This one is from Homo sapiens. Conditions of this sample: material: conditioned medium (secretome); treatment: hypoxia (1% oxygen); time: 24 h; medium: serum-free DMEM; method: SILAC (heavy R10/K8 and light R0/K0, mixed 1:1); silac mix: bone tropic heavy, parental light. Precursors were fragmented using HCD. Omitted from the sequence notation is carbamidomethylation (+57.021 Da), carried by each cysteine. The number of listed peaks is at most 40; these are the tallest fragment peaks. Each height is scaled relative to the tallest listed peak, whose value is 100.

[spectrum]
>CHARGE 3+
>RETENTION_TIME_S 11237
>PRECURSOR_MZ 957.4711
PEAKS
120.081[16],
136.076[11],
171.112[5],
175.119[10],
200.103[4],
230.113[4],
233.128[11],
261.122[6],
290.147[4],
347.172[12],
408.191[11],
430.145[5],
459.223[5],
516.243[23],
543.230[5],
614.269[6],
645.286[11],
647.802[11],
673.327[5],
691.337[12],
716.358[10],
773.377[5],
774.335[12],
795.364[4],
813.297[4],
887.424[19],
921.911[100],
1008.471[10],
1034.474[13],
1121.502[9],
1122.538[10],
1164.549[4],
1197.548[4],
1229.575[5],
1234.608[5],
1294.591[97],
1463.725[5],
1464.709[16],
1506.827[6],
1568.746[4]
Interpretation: QTFVSQPGYVGLEGLPYFLEEPEDR, probability 99%
Modifications: none
Molecular formula: C132H192N30O42
Monoisotopic mass: 2869.3810 Da
Precursor error: +3.6 ppm
Bond coverage: 15 of 24
Protein match: Tyrosine-protein kinase receptor UFO (AXL, P30530)
Taxon: Homo sapiens
Fragment ions:
| m/z | ion |
|---|---|
| 120.081 | immonium F |
| 136.076 | immonium Y |
| 171.112 | int GL |
| 175.119 | y1 |
| 230.113 | b2 |
| 233.128 | int PY-CO |
| 261.122 | int PY |
| 290.147 | y2 |
| 408.191 | int PYF |
| 459.223 | b4-NH3 |
| 516.243 | y4 |
| 645.286 | y5 |
| 647.802 | y10++ |
| 673.327 | b6-H2O |
| 691.337 | b6 |
| 774.335 | y6 |
| 887.424 | y7 |
| 1008.471 | b9 |
| 1034.474 | y8 |
| 1164.549 | b11 |
| 1197.548 | y9 |
| 1294.591 | y10 |
| 1463.725 | b14 |
| 1464.709 | y12 |